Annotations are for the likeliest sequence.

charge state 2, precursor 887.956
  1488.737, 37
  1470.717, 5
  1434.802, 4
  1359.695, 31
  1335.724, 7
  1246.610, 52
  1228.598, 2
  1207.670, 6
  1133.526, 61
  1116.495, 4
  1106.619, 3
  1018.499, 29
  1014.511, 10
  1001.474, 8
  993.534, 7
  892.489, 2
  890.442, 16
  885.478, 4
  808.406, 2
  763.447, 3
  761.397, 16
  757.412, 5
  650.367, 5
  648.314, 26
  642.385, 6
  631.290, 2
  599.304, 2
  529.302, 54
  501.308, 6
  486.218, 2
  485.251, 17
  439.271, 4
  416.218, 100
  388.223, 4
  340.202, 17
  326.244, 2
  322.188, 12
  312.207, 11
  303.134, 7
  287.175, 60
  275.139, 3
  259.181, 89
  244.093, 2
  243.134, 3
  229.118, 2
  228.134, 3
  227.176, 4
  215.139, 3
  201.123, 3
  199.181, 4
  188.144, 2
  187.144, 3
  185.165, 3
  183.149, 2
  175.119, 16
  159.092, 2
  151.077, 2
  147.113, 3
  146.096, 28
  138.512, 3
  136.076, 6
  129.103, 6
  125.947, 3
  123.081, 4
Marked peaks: 175.119 y(1) +R, 322.188 y(2) +F, 485.251 y(3) +Y, 648.314 y(4) +Y, 761.397 y(5) +I, 890.442 y(6) +E, 1018.499 y(7) +Q, 1133.526 y(8) +D, 1246.610 y(9) +L, 1359.695 y(10) +L, 1488.737 y(11) +E, 287.175 b(2) +[Delta:H(2)C(2)]-LF, 416.218 b(3) +E, 529.302 b(4) +L, 642.385 b(5) +L, 757.412 b(6) +D, 885.478 b(7) +Q, 1014.511 b(8) +E, 631.290 y(4)-17, 1001.474 y(7)-17, 1116.495 y(8)-17, 1228.598 y(9)-18, 1470.717 y(11)-18, 259.181 a(2), 388.223 a(3), 501.308 a(4), 199.181 LL-28 internal, 201.123 LD-28 internal, 215.139 EL-28 internal, 227.176 LL internal, 229.118 LD internal, 243.134 EL internal, 244.093 DQ internal, 486.218 LDQE internal, 136.076 Imm-Y
Proposed sequence: [Delta:H(2)C(2)]-LFELLDQEIYYFR
Estimated probability: 0.85
Next best: something else (0.15)
PTMs: an acetaldehyde adduct on the N-terminus | Bond coverage: 11 of 12 | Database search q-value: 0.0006 | Source protein: Chromatin-remodeling complex ATPase chain Iswi (Iswi, Q24368) | Organism: Drosophila melanogaster | Residues whose order the peaks leave open: L1-F2

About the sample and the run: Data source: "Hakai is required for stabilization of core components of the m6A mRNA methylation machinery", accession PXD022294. This sample is of Drosophila melanogaster origin. Sample conditions: strain: S2R+; material: cells; genotype: control knockdown (lacZ dsRNA). Cleaved with trypsin. Fragmentation by HCD; spectra measured on Q Exactive Plus.